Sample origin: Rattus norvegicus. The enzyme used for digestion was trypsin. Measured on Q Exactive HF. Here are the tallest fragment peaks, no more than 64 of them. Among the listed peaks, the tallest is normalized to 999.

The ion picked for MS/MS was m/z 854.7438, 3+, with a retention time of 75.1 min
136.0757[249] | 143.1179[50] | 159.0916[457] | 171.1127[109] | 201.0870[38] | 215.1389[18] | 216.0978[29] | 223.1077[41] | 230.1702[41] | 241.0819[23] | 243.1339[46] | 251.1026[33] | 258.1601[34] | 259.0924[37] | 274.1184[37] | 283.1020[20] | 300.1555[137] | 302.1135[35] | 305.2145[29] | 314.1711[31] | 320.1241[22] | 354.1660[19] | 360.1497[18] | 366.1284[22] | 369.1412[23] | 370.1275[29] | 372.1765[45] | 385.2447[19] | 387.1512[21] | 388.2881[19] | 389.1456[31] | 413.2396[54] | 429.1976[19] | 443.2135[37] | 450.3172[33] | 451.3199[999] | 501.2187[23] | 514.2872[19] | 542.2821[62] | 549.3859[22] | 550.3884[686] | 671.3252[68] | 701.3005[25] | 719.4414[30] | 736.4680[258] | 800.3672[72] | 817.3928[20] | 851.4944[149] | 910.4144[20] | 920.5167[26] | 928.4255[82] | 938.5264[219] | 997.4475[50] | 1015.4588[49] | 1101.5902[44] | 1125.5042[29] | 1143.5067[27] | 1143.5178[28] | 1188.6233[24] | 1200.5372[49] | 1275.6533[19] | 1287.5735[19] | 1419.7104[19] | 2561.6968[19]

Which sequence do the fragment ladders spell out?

The precursor at m/z 854.7438 with charge 3+ has a neutral mass of 2561.210 Da.

y series, read from the C-terminus, beginning at water plus a proton (19.018):
y1 451.3199: +432.3021 = K(+304.21)
y2 550.3884: +99.0685 = V
y3 736.4680: +186.0796 = W
y4 851.4944: +115.0264 = D
y5 938.5264: +87.0320 = S
y6 1101.5902: +163.0638 = Y
y7 1188.6233: +87.0331 = S
y8 1275.6533: +87.0300 = S
y10 1419.7104: +144.0571 = a gap that may be G + S (this step gives no order)
From the final y ion to the whole peptide (MH+): 1142.51 = a gap, not read here

b series | from N-terminus | start H+ (1.007):
b2 171.1127: +170.1054 = a gap that may be A + V, or G + L/I (this step gives no order)
b3 300.1555: +129.0428 = E
b4 413.2396: +113.0841 = L/I
b5 542.2821: +129.0425 = E
b6 671.3252: +129.0431 = E
b7 800.3672: +129.0420 = E
b8 928.4255: +128.0583 = Q
b9 1015.4588: +87.0333 = S
b10 1143.5178: +128.0590 = Q
b11 1200.5372: +57.0194 = G
b12 1287.5735: +87.0363 = S

From these steps alone: <170.1054>ELEEEQSQGSSSYSDWVK[+304.2071]. L stands for leucine or isoleucine, which have the same mass.

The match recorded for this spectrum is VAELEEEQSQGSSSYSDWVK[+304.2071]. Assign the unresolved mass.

VA accounts for the 170.1054 gap (calc. 170.106).
Whole peptide: calculated 2561.209 Da, measured 2561.210.

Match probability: 99%
Peak assignments:
* 451.3199 = y1
* 550.3884 = y2
* 736.4680 = y3
* 851.4944 = y4
* 938.5264 = y5
* 1101.5902 = y6
* 1188.6233 = y7
* 1275.6533 = y8
* 1419.7104 = y10
* 171.1127 = b2
* 300.1555 = b3
* 413.2396 = b4
* 542.2821 = b5
* 671.3252 = b6
* 800.3672 = b7
* 928.4255 = b8
* 1015.4588 = b9
* 1143.5178 = b10
* 1200.5372 = b11
* 1287.5735 = b12
* 719.4414 = y3-NH3
* 920.5167 = y5-H2O
* 910.4144 = b8-H2O
* 997.4475 = b9-H2O
* 1125.5042 = b10-H2O
* 143.1179 = a2
* 385.2447 = a4
* 514.2872 = a5
* 201.0870 = AE internal
* 215.1389 = EL-CO internal
* 216.0978 = QS internal
* 223.1077 = SY-CO internal
* 241.0819 = EE-H2O internal
* 243.1339 = EL internal
* 251.1026 = SY internal
* 259.0924 = EE internal
* 274.1184 = DW-CO internal
* 302.1135 = DW internal
* 314.1711 = AEL internal
* 354.1660 = ELE-H2O internal
* 360.1497 = SQGS internal
* 366.1284 = YSD internal
* 369.1412 = EEQ-H2O internal
* 372.1765 = ELE internal
* 387.1512 = EEQ internal
* 389.1456 = SDW internal
* 443.2135 = AELE internal
* 501.2187 = ELEE internal
* 136.0757 = imm Y
* 159.0916 = imm W
* 305.2145 = intact tag